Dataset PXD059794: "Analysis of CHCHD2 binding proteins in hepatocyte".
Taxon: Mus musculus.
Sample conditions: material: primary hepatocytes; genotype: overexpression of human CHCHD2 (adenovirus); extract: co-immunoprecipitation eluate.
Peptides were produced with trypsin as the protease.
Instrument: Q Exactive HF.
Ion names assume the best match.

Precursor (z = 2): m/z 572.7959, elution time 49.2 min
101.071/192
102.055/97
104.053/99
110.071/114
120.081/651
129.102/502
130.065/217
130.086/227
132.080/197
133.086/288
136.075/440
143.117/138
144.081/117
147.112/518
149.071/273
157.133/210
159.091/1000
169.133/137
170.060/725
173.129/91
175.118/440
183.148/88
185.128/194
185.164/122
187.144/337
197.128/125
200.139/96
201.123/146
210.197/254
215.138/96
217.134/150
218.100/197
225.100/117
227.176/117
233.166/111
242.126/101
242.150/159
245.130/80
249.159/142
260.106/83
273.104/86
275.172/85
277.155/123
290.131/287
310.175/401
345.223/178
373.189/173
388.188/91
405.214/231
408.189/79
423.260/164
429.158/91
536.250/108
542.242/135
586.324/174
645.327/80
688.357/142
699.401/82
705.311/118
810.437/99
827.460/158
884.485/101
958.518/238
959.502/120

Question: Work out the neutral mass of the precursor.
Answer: Using (m/z − 1.00728) × 2, the mass is 1143.577 Da.

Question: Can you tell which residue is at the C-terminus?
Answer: Lysine, i.e. K.

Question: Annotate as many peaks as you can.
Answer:
| m/z | ion |
|---|---|
| 159.091 | imm(W) |
| 147.112 | y_1 |
| 129.102 | y_1-18 |
| 136.075 | imm(Y) |
| 310.175 | y_2 |
| 290.131 | a_2 |
| 958.518 | y_7 |
| 405.214 | internal QLY |
| 130.086 | y_1-17 |
| 101.071 | imm(Q) |
| 586.324 | y_4 |
| 373.189 | internal MQL |
| 423.260 | y_3 |
| 827.460 | y_6 |
| 542.242 | b_4-17 |
| 705.311 | b_5-17 |
| 536.250 | internal MQLY |
| 104.053 | imm(M) |
| 810.437 | y_6-17 |
| 429.158 | b_3-17 |
| 699.401 | y_5 |

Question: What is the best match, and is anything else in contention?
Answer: WMQLYIYK
Assignment confidence: 0.99